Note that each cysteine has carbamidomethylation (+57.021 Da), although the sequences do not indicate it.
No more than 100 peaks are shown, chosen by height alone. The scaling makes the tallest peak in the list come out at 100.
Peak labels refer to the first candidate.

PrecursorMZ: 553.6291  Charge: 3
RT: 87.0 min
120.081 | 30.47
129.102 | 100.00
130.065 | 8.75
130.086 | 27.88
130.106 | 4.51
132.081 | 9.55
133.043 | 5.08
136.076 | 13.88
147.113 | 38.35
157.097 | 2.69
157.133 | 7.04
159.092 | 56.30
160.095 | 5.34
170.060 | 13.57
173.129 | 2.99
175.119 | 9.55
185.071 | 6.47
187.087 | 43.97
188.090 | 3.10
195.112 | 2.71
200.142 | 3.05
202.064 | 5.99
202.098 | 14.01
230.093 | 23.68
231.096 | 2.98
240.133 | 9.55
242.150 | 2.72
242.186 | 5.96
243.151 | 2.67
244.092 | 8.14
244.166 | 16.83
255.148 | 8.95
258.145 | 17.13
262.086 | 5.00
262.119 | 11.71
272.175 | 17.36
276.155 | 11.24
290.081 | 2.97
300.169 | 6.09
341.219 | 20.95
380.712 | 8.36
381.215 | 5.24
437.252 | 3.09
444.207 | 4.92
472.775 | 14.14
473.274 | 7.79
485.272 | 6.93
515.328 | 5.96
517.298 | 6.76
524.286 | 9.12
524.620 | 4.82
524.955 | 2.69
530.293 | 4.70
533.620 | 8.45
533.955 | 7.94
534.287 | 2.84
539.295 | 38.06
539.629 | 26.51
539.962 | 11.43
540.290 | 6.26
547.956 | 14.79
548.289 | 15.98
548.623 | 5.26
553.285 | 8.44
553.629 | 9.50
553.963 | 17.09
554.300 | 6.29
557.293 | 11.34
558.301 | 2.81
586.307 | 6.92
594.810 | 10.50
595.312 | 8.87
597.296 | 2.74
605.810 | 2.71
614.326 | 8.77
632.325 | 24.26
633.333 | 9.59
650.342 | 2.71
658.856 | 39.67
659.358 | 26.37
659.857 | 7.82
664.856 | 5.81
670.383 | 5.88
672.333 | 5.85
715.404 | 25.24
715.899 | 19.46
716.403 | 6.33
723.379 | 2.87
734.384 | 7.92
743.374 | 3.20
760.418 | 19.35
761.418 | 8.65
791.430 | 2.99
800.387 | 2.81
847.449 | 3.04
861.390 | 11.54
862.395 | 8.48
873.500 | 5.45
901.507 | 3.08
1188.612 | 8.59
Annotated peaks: {"129.102": "y1-H2O", "130.086": "y1-NH3", "130.106": "y1-H2O+i", "147.113": "y1", "159.092": "immonium W", "160.095": "immonium W+i", "202.098": "a1", "230.093": "b1", "231.096": "b1+i", "242.150": "int(QI)", "242.186": "int(LK)", "244.092": "int(DQ)", "258.145": "y2-H2O", "276.155": "y2", "380.712": "y6(2+)", "381.215": "y6(2+)+i", "437.252": "y7(2+)", "444.207": "int(KEDA)", "472.775": "y8(2+)", "473.274": "y8(2+)+i", "485.272": "int(LKDQ)", "517.298": "y4", "530.293": "y9(2+)", "547.956": "precursor-NH3(3+)", "548.289": "precursor-NH3(3+)+i", "548.623": "precursor-NH3(3+)+2i", "553.629": "precursor(3+)", "553.963": "precursor(3+)+i", "554.300": "precursor(3+)+2i", "594.810": "y10(2+)", "595.312": "y10(2+)+i", "632.325": "y5", "633.333": "y5+i", "650.342": "y11-NH3(2+)", "658.856": "y11(2+)", "659.358": "y11(2+)+i", "659.857": "y11(2+)+2i", "715.404": "y12(2+)", "760.418": "y6", "761.418": "y6+i", "873.500": "y7", "1188.612": "y10"}
Candidate sequences:
1. (+43.01)-WLKEDALKDQIEK [likely]
2. WLK(+43.01)EDALKDQIEK [unlikely]
Protein's organism: Nematostella vectensis

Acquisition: Species: Nematostella vectensis. Proteolysis was carried out with trypsin. Measured on Q Exactive (HCD).